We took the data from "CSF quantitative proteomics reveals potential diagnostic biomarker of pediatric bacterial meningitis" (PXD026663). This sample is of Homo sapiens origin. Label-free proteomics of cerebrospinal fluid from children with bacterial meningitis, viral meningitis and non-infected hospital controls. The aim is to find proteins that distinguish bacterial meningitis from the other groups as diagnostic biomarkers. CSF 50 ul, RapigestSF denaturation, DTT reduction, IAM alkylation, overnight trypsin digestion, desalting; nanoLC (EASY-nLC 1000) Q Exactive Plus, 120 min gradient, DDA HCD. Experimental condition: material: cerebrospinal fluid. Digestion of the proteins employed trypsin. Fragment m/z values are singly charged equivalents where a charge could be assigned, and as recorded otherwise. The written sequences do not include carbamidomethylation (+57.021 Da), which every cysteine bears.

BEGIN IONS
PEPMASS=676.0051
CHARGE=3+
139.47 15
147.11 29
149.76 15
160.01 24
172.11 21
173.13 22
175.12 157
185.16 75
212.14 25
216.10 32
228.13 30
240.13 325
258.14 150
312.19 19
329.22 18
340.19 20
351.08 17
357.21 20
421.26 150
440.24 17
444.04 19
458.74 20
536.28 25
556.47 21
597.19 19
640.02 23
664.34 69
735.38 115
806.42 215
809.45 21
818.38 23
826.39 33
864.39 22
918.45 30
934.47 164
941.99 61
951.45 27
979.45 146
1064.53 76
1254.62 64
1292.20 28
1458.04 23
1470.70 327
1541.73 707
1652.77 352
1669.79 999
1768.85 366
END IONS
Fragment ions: y1+ = 175.12 | y3+ = 421.26 | y4+ = 536.28 | y5+ = 664.34 | y6+ = 735.38 | y7+ = 806.42 | y8+ = 934.47 | y13+ = 1470.70 | y14+ = 1541.73 | y15+ = 1669.79 | y16+ = 1768.85 | b3+ = 258.14 | b4+ = 357.21 | b10+ = 979.45 | y8-H2O++ = 458.74 | y15-NH3+ = 1652.77 | y15-H2O++ = 826.39 | b3-H2O+ = 240.13 | a4+ = 329.22 | a10+ = 951.45 | int. VQ = 228.13
Ranking:
1. GSLVQASEANLQAAQDFVR + a sodium ion in place of a proton (+21.982 Da) (site open), 90%
Protein's organism: Homo sapiens